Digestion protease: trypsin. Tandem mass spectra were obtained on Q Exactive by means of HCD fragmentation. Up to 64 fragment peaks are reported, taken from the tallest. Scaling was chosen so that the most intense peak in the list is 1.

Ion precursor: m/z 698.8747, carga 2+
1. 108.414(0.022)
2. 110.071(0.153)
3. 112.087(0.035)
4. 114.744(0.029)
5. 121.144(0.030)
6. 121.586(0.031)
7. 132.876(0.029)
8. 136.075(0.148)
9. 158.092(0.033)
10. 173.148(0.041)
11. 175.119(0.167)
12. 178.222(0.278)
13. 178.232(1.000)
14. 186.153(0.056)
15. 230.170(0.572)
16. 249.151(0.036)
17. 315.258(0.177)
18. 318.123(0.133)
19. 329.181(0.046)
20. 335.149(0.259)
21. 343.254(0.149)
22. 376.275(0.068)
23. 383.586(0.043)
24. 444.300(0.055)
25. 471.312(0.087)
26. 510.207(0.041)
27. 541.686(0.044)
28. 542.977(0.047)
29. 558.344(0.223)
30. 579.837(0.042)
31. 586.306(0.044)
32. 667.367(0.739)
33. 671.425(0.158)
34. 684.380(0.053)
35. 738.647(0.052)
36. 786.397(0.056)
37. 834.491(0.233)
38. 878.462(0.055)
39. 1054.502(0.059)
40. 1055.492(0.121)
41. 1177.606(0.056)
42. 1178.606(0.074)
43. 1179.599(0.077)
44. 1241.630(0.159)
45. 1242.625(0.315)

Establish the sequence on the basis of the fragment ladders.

For the precursor at m/z 698.8747 in charge state 2+, the neutral mass is 1395.735 Da.

Take water plus a proton (19.018) as the start and read the y series from the C-terminus:
y1 175.119: +156.101 = R
y2 335.149: +160.030 = C(+57.02)
y ion 1054.502: +719.353 = a gap, not read here
End of the y ladder to MH+: 342.24 = L/I with the terminal +229.16

Reading from the N-terminal end, the b series starts at a proton (1.007):
b1 343.254: +342.247 = L/I with the terminal +229.16
b2 444.300: +101.046 = T
b3 558.344: +114.044 = N
b4 671.425: +113.081 = L/I
b5 834.491: +163.066 = Y

Across the two ladders, b 834.491 to the complement of y 335.149: 228.11 = tentatively D + L/I, or E + V, or M + P, order unknown

What the steps support is (tmt)-LTNLY{228.11}C(cam)R; they leave the rest open. Leu and Ile weigh the same, so both are written L.

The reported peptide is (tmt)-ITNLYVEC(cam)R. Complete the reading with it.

228.11 Da is VE, whose residues add up to 228.111.
Calculated mass 1395.738 Da; observed 1395.735 Da.

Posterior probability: 0.99
Explained peaks: [(230.170, "intact tag"), (335.149, "y2"), (834.491, "b5"), (558.344, "b3"), (315.258, "a1"), (175.119, "y1"), (671.425, "b4"), (343.254, "b1"), (136.075, "immonium Y"), (318.123, "y2-NH3"), (1054.502, "y8"), (444.300, "b2"), (329.181, "TNL internal"), (112.087, "immonium R-NH3"), (158.092, "y1-NH3")]